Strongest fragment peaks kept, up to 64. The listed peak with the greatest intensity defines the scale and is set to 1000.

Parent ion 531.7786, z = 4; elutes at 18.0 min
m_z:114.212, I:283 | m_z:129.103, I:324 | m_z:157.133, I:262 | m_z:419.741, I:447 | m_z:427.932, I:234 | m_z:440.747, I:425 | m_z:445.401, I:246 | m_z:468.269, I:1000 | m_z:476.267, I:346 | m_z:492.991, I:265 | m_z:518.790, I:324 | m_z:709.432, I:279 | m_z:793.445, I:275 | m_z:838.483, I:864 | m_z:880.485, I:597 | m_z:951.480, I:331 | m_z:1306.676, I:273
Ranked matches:
1) ATM[Oxidation]QNLNDRLASYLDKVR (toss-up)
Ion assignments: 440.747 is y7++ | 476.267 is y8++ | 793.445 is y6 | 880.485 is y7

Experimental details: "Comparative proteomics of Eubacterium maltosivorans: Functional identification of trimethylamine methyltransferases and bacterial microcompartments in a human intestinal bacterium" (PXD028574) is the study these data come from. organism=Eubacterium maltosivorans. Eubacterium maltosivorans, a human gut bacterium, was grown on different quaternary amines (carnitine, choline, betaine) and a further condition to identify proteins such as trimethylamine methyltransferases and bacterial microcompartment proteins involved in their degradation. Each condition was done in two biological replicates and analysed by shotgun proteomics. Sample conditions: material: cells; medium: basal medium with 2.5 g/L peptone and 2.5 g/L yeast extract; time: late exponential phase. The enzyme used for digestion was trypsin. Tandem mass spectra were obtained on Orbitrap Exploris 480 by means of HCD fragmentation.